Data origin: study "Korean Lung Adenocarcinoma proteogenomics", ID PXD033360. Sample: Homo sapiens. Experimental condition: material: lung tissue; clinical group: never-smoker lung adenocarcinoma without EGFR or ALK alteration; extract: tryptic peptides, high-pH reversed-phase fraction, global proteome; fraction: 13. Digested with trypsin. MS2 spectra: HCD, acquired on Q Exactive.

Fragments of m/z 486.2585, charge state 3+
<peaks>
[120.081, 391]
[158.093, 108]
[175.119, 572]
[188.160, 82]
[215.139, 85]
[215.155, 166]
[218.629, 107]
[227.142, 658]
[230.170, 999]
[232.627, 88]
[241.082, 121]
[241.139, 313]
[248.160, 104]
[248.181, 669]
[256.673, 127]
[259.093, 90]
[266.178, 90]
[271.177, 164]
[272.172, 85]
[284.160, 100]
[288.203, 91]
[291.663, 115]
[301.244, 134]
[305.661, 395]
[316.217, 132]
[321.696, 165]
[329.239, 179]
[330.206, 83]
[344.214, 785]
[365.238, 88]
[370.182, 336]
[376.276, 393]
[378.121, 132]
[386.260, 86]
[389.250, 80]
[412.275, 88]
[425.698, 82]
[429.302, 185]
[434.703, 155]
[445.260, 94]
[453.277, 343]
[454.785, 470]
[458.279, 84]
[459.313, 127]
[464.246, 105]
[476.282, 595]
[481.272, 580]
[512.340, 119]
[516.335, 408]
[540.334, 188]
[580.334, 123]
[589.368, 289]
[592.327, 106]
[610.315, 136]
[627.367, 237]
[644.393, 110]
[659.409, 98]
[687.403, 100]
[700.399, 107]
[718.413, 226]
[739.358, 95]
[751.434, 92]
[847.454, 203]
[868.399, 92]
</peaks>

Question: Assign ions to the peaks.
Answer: y1 (175.119), y2 (288.203), y3 (389.250), y4 (476.282), y5 (589.368), y6 (718.413), y7 (847.454), b1 (344.214), b2 (481.272), b2 2+ (241.139), b3 (610.315), b3 2+ (305.661), b4 (739.358), b4 2+ (370.182), b5 (868.399), b5 2+ (434.703), y1-NH3 (158.093), y2-NH3 (271.177), y6-H2O (700.399), b2-NH3 (464.246), b2-NH3 2+ (232.627), b5-H2O 2+ (425.698), a1 (316.217), a2 (453.277), internal TL (215.139), internal EE-H2O (241.082), internal EE (259.093), cleaved tag (230.170)

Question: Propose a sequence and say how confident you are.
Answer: [TMT6plex]-NHEEEISTLR [very strong, 99%]

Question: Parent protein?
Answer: Keratin, type I cytoskeletal 19 (KRT19, P08727), residues 217 to 226.

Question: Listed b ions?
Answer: b1, b2, b3, b4 and b5.